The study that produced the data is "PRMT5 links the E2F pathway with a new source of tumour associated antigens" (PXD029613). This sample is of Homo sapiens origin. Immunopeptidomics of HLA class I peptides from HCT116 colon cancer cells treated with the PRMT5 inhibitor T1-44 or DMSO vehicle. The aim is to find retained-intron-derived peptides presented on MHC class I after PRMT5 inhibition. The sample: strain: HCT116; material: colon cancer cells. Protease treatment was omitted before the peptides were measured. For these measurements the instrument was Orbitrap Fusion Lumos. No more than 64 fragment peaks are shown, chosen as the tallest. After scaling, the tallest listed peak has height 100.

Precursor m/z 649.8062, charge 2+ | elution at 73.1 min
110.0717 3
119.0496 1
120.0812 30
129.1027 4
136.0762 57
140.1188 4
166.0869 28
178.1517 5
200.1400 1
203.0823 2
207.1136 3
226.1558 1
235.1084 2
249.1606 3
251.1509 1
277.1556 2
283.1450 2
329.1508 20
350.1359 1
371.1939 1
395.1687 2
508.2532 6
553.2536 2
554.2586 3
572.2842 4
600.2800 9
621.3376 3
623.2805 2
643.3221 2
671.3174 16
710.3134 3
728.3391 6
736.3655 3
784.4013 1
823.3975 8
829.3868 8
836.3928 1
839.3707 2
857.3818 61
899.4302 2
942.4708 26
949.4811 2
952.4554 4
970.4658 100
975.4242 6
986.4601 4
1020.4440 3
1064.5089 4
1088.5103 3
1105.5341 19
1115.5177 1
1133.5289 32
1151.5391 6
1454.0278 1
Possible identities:
- FSDIHAGELYF (high, 99%)
Error: -0.0 ppm
Matched intensity: 87%
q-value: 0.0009
Species: Homo sapiens
Peak assignments:
| m/z | ion |
|---|---|
| 110.07 | Imm-H |
| 120.08 | Imm-F |
| 136.08 | Imm-Y |
| 166.09 | y1 |
| 207.11 | a2 |
| 235.11 | b2 |
| 249.16 | int(LY-CO) |
| 251.15 | int(IH) |
| 277.16 | int(LY) |
| 329.15 | y2 |
| 350.14 | b3 |
| 371.19 | int(AGEL) |
| 395.17 | int(HAGE) |
| 572.28 | a5 |
| 600.28 | b5 |
| 643.32 | a6 |
| 671.32 | b6 |
| 728.34 | b7 |
| 829.39 | a8 |
| 836.39 | y7 |
| 839.37 | b8-H2O |
| 857.38 | b8 |
| 942.47 | a9 |
| 949.48 | y8 |
| 952.46 | b9-H2O |
| 970.47 | b9 |
| 1064.51 | y9 |
| 1105.53 | a10 |
| 1115.52 | b10-H2O |
| 1133.53 | b10 |
| 1151.54 | y10 |